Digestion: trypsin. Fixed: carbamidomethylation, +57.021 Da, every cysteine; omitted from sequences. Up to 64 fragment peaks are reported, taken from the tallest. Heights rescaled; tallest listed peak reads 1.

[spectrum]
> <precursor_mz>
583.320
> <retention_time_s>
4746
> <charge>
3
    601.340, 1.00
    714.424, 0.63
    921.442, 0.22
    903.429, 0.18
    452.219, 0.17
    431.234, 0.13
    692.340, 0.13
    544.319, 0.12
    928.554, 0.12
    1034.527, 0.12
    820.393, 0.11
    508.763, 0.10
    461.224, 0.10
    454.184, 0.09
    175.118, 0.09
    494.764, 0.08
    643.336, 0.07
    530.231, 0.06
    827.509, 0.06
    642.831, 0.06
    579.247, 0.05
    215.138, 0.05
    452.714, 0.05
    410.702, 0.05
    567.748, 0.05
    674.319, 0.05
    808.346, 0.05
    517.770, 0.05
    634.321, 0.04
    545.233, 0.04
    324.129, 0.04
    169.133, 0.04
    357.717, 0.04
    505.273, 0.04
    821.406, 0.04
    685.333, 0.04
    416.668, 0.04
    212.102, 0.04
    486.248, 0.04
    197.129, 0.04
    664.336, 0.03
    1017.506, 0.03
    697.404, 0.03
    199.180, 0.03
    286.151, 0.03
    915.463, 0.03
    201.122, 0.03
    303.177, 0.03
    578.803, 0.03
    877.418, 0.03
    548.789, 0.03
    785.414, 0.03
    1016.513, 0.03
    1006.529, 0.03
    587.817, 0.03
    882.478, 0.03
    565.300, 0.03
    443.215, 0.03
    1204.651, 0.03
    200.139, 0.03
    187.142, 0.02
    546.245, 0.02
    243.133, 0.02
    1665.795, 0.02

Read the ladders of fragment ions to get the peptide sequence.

Charge 3+ and m/z 583.320 put the neutral mass of the precursor at 1746.938 Da.

y ladder from the C-terminus, baseline water + proton = 19.018:
y1 175.118: +156.100 = R
y2 303.177: +128.059 = Q
y3 431.234: +128.057 = Q
y4 544.319: +113.085 = L/I
y5 601.340: +57.021 = G
y6 714.424: +113.084 = L/I
y7 827.509: +113.085 = L/I
y8 928.554: +101.045 = T
Subtract the last y ion from the whole peptide (MH+): 819.39 = an open gap

b series, read from the N-terminus, beginning at a proton (1.007):
b? 324.129: +323.122 = a gap, perhaps H + W
b? 579.247: +255.118 = an open gap
b? 692.340: +113.093 = L/I
b? 820.393: +128.053 = Q
b? 921.442: +101.049 = T
b? 1034.527: +113.085 = L/I

Partial sequence: <gap 323.122><gap 255.118>LQTLLGLQQR. I and L are not distinguished.

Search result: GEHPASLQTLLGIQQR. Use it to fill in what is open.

GEH accounts for the 323.122 gap (calc. 323.123).
PAS accounts for the 255.118 gap (calc. 255.122).
Calculated mass 1746.938 Da; observed 1746.938 Da.

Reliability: secure
Assigned peaks: 175.118 = y1, 187.142 = internal TL-CO, 197.129 = internal TL-H2O, 201.122 = internal SL, 215.138 = internal TL, 286.151 = y2-NH3, 303.177 = y2, 324.129 = b3, 357.717 = y6^2, 410.702 = b8^2, 431.234 = y3, 452.219 = b9-H2O^2, 452.714 = b9-NH3^2, 461.224 = b9^2, 508.763 = b10-H2O^2, 517.770 = b10^2, 544.319 = y4, 565.300 = b11-H2O^2, 579.247 = b6, 601.340 = y5, 664.336 = a7, 674.319 = b7-H2O, 692.340 = b7, 697.404 = y6-NH3, 714.424 = y6, 820.393 = b8, 827.509 = y7, 903.429 = b9-H2O, 921.442 = b9, 928.554 = y8, 1006.529 = a10, 1016.513 = b10-H2O, 1017.506 = b10-NH3, 1034.527 = b10